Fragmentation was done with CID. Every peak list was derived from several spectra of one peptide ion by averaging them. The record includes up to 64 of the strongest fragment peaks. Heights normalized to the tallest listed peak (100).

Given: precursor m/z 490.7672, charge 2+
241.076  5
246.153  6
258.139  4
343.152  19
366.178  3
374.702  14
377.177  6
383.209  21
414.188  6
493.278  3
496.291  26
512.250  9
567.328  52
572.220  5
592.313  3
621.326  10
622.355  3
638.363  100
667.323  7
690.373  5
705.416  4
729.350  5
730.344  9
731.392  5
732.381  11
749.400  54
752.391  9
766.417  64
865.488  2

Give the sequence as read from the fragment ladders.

Precursor at m/z 490.7672 and 2+, hence neutral mass 979.520 Da.

y series read C-terminus first; origin at water plus a proton (19.018):
y2 246.153: +227.135 = perhaps A + R, or L/I + N, or Q + V (order unknown)
y3 383.209: +137.056 = H
y4 496.291: +113.082 = L/I
y5 567.328: +71.037 = A
y6 638.363: +71.035 = A
y7 766.417: +128.054 = Q
y8 865.488: +99.071 = V
The whole peptide (MH+) lies 115.04 above the last y ion, matching D

b series, N-terminal residue first, counted from a proton (1.007):
b 343.152: +342.145 = a gap (residues unknown)
b 414.188: +71.036 = A

Sequence with mass gaps: DVQAALH{227.135}. L is written for L/I.

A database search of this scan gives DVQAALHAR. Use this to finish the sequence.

227.135 Da is AR, whose residues add up to 227.138.
The whole peptide comes to 979.520 Da, against 979.520 measured.

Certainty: almost certain
Peak assignments:
638.363: y6
766.417: y7
749.400: y7-NH3
567.328: y5
496.291: y4
383.209: y3
343.152: b3
414.188: b4
246.153: y2
366.178: y3-NH3
865.488: y8